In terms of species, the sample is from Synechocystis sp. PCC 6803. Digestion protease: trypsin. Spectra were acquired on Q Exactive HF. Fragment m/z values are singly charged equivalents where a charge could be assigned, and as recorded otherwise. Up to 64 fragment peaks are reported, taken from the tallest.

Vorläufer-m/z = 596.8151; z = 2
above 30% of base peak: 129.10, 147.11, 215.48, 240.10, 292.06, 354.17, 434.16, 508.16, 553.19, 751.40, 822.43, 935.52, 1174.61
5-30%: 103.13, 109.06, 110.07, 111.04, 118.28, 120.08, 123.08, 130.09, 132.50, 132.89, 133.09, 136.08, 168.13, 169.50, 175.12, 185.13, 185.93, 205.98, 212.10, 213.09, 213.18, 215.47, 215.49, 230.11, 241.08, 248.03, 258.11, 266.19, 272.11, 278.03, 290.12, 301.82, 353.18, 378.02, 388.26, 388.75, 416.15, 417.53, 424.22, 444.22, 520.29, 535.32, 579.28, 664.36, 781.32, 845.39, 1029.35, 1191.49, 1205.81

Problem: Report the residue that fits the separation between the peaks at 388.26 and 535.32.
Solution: A difference of 147.06 is observed; it matches phenylalanine (F), residue mass 147.07.

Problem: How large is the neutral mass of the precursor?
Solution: 1191.616 Da, calculated as (m/z − 1.00728) × 2.

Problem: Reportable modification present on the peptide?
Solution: Negative.

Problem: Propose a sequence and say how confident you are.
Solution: QELASEFGALK
ID confidence: 0.99

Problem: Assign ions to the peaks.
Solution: [(120.08, "imm F"), (129.10, "y1-H2O"), (130.09, "y1-NH3"), (147.11, "y1"), (230.11, "a2"), (240.10, "b2-H2O"), (241.08, "b2-NH3"), (258.11, "b2"), (353.18, "b3-H2O"), (354.17, "b3-NH3"), (388.26, "y4"), (424.22, "b4-H2O"), (535.32, "y5"), (664.36, "y6"), (751.40, "y7"), (822.43, "y8"), (935.52, "y9")]

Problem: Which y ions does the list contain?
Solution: y1, y4, y5, y6, y7, y8 and y9.